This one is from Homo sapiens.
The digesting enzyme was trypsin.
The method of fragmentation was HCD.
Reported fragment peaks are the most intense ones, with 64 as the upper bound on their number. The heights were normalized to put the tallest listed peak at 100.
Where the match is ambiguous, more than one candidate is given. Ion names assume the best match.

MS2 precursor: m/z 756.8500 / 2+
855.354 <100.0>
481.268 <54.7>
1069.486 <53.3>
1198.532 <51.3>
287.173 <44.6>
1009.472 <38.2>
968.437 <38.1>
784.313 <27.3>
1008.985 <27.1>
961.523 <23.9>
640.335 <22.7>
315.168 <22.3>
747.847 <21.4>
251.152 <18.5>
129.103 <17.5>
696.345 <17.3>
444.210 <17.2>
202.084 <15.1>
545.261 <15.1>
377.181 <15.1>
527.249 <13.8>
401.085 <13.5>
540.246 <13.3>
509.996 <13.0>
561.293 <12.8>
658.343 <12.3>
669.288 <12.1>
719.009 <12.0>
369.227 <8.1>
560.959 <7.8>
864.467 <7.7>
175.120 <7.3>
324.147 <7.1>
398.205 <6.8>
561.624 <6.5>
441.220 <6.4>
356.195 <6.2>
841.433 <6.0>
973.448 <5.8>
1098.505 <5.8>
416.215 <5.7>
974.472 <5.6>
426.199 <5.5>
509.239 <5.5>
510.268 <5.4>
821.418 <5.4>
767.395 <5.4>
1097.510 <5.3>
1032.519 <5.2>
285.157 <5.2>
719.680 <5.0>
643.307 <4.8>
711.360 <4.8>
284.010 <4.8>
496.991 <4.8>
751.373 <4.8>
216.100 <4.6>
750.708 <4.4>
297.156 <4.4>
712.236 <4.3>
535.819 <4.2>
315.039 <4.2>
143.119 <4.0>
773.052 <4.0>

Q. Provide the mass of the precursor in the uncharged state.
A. 1511.685 Da [(m/z − 1.00728) × 2].

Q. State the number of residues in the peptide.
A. 14 residues.

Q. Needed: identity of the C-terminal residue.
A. Arginine [R].

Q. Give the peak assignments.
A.
* 175.12 = y1
* 202.08 = b3
* 287.17 = a4
* 297.16 = b4-H2O
* 315.17 = b4
* 377.18 = y3
* 416.22 = a5
* 426.20 = b5-H2O
* 444.21 = b5
* 527.25 = b6-H2O
* 540.25 = y4
* 545.26 = b6
* 640.34 = b7-H2O
* 658.34 = b7
* 669.29 = y5
* 747.85 = p-H2O 2+
* 784.31 = y6
* 855.35 = y7
* 968.44 = y8
* 973.45 = b10
* 1069.49 = y9
* 1198.53 = y10

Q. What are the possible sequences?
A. SGGIETIAN(deam)EYSDR (prob. 99%)

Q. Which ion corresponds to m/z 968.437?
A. m/z 968.437 represents y8, namely the last 8 residues (IANEYSDR), charge 1+.

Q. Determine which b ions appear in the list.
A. b3, b4, b5, b6, b7 and b10.

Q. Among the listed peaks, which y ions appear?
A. y1, y3, y4, y5, y6, y7, y8, y9 and y10.

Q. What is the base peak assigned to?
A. The peak at m/z 855.354 comes from y7, that is, the last 7 residues (ANEYSDR), charge 1+.